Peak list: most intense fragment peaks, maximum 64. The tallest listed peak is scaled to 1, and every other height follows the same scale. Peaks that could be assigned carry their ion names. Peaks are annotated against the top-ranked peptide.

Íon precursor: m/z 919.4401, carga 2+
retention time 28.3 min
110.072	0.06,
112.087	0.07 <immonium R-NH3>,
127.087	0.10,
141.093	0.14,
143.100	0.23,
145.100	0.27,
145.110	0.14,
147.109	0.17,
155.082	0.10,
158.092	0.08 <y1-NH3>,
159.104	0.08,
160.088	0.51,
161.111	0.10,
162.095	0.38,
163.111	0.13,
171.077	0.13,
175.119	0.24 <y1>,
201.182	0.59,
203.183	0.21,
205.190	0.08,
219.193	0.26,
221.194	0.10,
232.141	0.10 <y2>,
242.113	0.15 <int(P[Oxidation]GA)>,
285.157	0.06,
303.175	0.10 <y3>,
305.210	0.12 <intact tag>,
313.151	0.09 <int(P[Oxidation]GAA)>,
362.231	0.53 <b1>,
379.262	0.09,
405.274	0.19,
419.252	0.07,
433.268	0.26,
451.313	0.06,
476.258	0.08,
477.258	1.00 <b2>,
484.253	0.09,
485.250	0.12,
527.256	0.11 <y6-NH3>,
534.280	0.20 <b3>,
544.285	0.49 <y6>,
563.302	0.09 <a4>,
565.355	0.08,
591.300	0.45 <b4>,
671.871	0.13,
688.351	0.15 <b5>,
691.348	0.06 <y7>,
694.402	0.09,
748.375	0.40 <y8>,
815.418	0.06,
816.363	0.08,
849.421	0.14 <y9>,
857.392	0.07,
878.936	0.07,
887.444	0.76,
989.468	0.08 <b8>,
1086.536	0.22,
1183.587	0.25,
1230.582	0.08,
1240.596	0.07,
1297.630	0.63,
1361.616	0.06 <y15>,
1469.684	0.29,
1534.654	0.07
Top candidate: [iTRAQ8plex]-GDGGPP[Oxidation]GMTGFP[Oxidation]GAAGR
Posterior probability: 65%
Not ruled out: [iTRAQ8plex]-GDGGPPGM[Oxidation]TGFP[Oxidation]GAAGR 5%
The peaks do not settle the modification site.
Neutral mass: 1836.866 Da

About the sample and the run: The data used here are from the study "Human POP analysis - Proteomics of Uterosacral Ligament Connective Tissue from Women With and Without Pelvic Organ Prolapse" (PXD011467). Sample origin: Homo sapiens. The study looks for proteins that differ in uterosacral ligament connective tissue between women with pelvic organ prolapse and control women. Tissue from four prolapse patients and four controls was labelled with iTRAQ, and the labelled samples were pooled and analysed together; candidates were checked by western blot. Experimental condition: material: uterosacral ligament connective tissue. The protease used was trypsin. The instrument in this experiment was Q Exactive.